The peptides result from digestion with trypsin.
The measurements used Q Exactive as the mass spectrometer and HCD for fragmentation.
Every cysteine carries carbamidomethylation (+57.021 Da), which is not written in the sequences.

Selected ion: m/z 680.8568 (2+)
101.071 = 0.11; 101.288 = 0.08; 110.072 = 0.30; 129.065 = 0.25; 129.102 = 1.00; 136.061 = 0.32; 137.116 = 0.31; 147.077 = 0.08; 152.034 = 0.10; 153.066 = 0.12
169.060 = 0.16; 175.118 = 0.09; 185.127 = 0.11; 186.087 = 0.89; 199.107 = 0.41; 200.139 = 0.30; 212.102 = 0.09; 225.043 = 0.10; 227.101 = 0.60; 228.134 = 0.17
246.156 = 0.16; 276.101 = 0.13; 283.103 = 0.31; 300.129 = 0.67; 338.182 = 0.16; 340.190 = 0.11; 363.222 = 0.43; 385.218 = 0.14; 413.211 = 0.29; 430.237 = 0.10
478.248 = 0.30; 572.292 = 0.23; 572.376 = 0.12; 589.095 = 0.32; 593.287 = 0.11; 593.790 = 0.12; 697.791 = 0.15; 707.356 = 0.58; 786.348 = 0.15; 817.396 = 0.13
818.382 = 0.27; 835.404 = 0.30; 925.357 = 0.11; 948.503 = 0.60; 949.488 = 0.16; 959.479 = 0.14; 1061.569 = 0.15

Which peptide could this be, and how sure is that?
GQNLLQTQDHAK(+8) (firm)

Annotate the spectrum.
186.087 = b2, 300.129 = b3, 948.503 = y8, 707.356 = y6, 363.222 = y3, 283.103 = b3-NH3, 137.116 = y1-H2O, 835.404 = y7, 110.072 = imm H, 478.248 = y4, 200.139 = NL-CO internal, 413.211 = b4, 818.382 = y7-NH3, 228.134 = NL internal, 169.060 = b2-NH3, 1061.569 = y9, 385.218 = a4, 817.396 = y7-H2O, 101.071 = imm Q

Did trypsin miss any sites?
No missed cleavages.

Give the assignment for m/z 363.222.
The ion y3 accounts for m/z 363.222: the last 3 residues (HAK), charge 1+.